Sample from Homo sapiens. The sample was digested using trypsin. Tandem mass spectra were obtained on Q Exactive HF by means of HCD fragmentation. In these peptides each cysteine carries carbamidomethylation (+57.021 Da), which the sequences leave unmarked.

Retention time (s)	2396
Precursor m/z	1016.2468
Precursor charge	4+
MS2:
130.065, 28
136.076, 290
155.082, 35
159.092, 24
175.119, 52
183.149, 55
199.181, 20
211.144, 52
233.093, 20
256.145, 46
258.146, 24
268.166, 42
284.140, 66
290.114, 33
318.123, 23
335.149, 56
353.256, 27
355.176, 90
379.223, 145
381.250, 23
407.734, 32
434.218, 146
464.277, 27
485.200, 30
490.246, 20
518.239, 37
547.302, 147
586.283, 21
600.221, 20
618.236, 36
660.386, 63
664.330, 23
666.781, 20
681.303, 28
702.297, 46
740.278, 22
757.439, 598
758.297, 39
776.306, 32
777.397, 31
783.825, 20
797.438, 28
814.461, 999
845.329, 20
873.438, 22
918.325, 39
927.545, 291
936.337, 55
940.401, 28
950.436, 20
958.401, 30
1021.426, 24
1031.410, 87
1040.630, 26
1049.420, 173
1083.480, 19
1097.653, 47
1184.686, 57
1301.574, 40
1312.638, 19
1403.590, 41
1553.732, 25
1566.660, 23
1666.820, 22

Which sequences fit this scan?
SGAGTEDSACIPWAYYSTVDQVKDLYSGLIGPLIVCR
Certainty: 0.99

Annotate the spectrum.
immonium Y (136.076); GP internal (155.082); immonium W (159.092); y(1) (175.119); IP-CO internal (183.149); IP internal (211.144); PW-CO internal (256.145); SGL internal (258.146); IGP internal (268.166); PW internal (284.140); y(2)-NH3 (318.123); y(2) (335.149); PWA internal (355.176); y(6)²⁺ (379.223); LIGP internal (381.250); y(7)²⁺ (407.734); y(3) (434.218); y(8)²⁺ (464.277); b(6)-H2O (485.200); PWAY internal (518.239); y(4) (547.302); b(7)-H2O (600.221); b(7) (618.236); y(5) (660.386); PWAYY internal (681.303); y(6) (757.439); b(9)-H2O (758.297); b(9) (776.306); y(7)-NH3 (797.438); y(7) (814.461); b(10)-H2O (918.325); y(8) (927.545); b(10) (936.337); a(11) (1021.426); b(11)-H2O (1031.410); y(9) (1040.630); b(11) (1049.420); y(10) (1097.653); y(11) (1184.686); b(24)²⁺ (1301.574); b(14) (1403.590); b(15) (1566.660)

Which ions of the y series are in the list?
y1, y2, y3, y4, y5, y6, y7, y8, y9, y10 and y11.

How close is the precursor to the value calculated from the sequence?
The theoretical m/z is 1016.2460, which gives an error of +0.7 ppm.